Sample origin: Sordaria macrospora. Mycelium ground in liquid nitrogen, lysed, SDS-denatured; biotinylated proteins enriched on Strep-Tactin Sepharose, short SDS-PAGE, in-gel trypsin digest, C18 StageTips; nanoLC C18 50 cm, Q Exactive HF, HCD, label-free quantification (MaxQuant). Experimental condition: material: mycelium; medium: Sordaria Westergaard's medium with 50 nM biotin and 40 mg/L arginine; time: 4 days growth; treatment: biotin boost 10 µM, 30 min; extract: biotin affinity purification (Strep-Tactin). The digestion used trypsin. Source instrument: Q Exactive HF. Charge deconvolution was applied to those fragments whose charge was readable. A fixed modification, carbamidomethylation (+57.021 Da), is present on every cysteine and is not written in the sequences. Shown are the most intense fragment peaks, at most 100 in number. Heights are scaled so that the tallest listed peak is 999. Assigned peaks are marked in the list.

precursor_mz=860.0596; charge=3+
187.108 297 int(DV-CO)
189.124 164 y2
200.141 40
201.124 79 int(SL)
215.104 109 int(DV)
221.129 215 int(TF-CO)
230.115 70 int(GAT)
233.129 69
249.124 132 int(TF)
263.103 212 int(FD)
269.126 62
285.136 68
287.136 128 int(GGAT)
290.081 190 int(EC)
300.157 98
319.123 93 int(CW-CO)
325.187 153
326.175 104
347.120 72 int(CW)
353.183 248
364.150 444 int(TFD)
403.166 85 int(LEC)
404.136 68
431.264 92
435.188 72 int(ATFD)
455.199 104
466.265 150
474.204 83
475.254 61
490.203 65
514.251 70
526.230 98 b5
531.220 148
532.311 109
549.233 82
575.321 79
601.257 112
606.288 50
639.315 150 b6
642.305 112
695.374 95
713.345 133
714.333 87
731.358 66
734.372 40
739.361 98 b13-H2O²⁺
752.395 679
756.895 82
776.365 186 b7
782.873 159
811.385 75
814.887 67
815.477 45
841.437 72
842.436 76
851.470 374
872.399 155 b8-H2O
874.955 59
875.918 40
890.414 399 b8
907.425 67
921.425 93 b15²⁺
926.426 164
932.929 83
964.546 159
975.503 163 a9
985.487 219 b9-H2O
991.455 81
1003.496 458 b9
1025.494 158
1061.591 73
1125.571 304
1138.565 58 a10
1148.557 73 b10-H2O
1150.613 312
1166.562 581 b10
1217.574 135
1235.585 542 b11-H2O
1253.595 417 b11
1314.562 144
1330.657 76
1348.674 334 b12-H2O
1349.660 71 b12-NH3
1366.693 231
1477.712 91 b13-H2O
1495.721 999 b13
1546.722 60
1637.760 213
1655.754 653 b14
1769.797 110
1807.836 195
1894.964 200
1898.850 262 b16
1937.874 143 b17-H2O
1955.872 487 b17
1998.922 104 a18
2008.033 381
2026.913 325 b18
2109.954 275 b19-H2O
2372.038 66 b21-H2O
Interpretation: ETSHALHNLYSLECWGGATFDVA
P(correct): 99%
Modifications: only the fixed ones
Chemical formula: C114H164N30O37S
Mass error: -1.0 ppm
Matched intensity: 57%
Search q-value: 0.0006
Termini: one end was not made by the enzyme